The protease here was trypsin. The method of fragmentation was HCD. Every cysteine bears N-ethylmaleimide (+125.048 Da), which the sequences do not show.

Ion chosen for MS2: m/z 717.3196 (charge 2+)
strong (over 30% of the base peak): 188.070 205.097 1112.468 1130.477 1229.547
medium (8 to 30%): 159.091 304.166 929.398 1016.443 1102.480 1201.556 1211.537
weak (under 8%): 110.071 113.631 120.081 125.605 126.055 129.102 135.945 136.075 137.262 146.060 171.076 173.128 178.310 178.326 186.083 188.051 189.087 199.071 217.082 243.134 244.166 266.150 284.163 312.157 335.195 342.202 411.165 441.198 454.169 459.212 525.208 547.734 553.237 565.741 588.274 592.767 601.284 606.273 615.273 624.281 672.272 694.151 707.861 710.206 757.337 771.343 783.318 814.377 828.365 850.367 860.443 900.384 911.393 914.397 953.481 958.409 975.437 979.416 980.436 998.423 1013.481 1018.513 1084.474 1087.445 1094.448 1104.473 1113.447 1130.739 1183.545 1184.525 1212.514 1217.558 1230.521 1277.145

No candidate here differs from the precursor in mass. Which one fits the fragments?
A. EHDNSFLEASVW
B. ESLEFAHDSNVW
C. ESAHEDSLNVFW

Candidate B, ESLEFAHDSNVW. In terms of matched b and y ions, the counts are 6 for A, 17 for B and 5 for C.

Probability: 99%
Annotated peaks: b11 at 1229.547 | b10 at 1130.477 | y1 at 205.097 | b10-H2O at 1112.468 | immonium W at 159.091 | b11-H2O at 1211.537 | y2 at 304.166 | a11 at 1201.556 | b9 at 1016.443 | a10 at 1102.480 | b8 at 929.398 | internal-HDSN at 454.169 | b8-H2O at 911.393 | b4-H2O at 441.198 | internal-LE at 243.134 | b9-H2O at 998.423 | y8 at 975.437 | b2-H2O at 199.071 | y8-NH3 at 958.409 | b5 at 606.273 | y9-NH3 at 1087.445 | b10^2+ at 565.741 | b3-H2O at 312.157 | b7 at 814.377 | b11-NH3 at 1212.514 | y10 at 1217.558 | y9 at 1104.473 | a2 at 189.087 | b2 at 217.082 | y6 at 757.337 | immonium H at 110.071 | b4 at 459.212 | y7 at 828.365 | b10-NH3 at 1113.447 | b5-H2O at 588.274 | b11^2+ at 615.273 | immonium F at 120.081 | internal-AHDS at 411.165